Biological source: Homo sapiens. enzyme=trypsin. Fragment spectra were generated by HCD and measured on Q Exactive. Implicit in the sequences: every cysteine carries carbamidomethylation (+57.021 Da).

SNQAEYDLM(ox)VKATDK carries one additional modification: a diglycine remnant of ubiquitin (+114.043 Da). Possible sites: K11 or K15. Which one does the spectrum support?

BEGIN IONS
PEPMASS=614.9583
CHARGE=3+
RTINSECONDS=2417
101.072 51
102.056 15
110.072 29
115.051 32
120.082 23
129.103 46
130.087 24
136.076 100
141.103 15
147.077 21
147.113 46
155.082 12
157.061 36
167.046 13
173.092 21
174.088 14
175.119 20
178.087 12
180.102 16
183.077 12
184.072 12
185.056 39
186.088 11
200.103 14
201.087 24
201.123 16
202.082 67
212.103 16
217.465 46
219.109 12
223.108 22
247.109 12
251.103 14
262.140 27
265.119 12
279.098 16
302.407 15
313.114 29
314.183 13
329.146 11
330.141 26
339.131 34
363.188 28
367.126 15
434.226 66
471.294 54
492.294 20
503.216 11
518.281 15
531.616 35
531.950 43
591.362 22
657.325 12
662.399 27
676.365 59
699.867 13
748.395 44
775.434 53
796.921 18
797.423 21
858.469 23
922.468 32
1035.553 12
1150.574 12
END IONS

Judged by y(1) at 147.113, y(3) at 363.188 and y(4) at 434.226, the fit is to K11 and not to K15. Assigned site K11: SNQAEYDLM(ox)VK(gg)ATDK.

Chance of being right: 99%
Assignments:
y(1) 147.11
y(2) 262.14
y(3) 363.19
y(4) 434.23
y(5) 676.37
y(6) 775.43
y(7) 922.47
y(8) 1035.55
y(8)++ 518.28
y(9) 1150.57
y(10)++ 657.33
b(2) 202.08
b(3) 330.14
y(1)-H2O 129.10
y(1)-NH3 130.09
y(3)-H2O++ 173.09
y(7)-CH4SO 858.47
b(2)-H2O 184.07
b(2)-NH3 185.06
b(3)-NH3 313.11
a(2) 174.09
internal AE-H2O 183.08
internal QA 200.10
internal AE 201.09
internal YD-CO 251.10
internal YD 279.10
internal K(gg)A 314.18
internal QAE 329.15
immonium Q 101.07
immonium E 102.06
immonium Y 136.08